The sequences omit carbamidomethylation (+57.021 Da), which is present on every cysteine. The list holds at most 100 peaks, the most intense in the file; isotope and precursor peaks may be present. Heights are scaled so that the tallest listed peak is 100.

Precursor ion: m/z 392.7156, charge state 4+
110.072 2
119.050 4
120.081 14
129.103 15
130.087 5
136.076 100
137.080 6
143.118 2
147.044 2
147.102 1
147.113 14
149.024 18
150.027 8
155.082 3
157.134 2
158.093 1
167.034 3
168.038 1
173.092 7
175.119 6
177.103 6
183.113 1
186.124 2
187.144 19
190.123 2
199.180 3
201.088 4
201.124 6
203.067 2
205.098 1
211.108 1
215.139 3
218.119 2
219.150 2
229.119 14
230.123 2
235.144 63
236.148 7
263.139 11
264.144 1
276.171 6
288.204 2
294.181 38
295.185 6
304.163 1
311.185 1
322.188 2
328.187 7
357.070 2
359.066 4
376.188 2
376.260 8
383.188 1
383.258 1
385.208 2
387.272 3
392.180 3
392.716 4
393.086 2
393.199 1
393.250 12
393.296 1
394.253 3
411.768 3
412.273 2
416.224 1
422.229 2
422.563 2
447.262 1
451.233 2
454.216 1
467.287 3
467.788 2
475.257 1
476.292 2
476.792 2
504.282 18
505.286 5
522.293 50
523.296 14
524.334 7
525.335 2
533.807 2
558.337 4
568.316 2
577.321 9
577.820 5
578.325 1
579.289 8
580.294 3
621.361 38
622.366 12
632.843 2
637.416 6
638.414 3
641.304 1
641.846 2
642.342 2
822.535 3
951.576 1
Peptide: TLAESDEGKLHVLR - 0.90
Molecular formula: C67H114N20O23; Calculated monoisotopic mass: 1566.8366 Da; Precursor error: -2.1 ppm; Cleavages seen: 12 of 13; Taxon: Homo sapiens; Neutral mass: 1566.833 Da
Identified fragments:
110.072 immonium H
158.093 y1-NH3
175.119 y1
187.144 a2
215.139 b2
288.204 y2
383.258 y6(2+)
387.272 y3
392.716 p(4+)
411.768 y7(2+)
412.273 y7(2+) iso1
467.287 y8-H2O(2+)
467.788 y8-H2O(2+) iso1
476.292 y8(2+)
476.792 y8(2+) iso1
524.334 y4
525.335 y4 iso1
533.807 y9(2+)
568.316 y10-H2O(2+)
577.321 y10(2+)
577.820 y10(2+) iso1
578.325 y10(2+) iso2
632.843 y11-H2O(2+)
637.416 y5
638.414 y5 iso1
641.846 y11(2+)
642.342 y11(2+) iso1
822.535 y7
951.576 y8

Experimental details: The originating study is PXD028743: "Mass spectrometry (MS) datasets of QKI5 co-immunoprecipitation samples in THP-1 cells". Sample: Homo sapiens. The sample: strain: THP-1; material: nuclear lysate; treatment: anti-QKI5 immunoprecipitation. The digestion used trypsin. Instrument used: Q Exactive. Fragmentation used: HCD.